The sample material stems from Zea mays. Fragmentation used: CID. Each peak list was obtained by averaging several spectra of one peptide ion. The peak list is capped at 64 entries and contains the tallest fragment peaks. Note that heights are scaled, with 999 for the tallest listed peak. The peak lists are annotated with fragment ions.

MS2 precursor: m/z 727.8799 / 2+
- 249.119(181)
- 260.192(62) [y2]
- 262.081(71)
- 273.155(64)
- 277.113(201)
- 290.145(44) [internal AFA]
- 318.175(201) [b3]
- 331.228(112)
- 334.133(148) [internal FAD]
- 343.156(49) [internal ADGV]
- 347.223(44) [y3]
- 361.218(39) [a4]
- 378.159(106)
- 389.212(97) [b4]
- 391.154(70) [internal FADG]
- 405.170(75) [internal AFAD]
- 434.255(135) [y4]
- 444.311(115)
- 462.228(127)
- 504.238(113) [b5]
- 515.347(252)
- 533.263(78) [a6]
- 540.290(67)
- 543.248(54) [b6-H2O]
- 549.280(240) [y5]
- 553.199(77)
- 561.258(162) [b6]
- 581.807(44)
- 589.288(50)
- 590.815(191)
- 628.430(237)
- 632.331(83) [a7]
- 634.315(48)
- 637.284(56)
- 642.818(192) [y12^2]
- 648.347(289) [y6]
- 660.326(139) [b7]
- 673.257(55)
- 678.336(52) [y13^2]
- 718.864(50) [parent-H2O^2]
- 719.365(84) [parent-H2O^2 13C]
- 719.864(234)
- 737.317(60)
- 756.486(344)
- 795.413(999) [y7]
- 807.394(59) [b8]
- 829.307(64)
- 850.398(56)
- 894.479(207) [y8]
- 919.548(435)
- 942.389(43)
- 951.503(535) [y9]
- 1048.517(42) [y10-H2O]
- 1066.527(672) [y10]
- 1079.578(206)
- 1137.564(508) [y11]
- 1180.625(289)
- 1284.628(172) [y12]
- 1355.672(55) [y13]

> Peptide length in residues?
Peptide length = 14 residues.

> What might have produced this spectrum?
VAFADGVFVDSSLK [99%]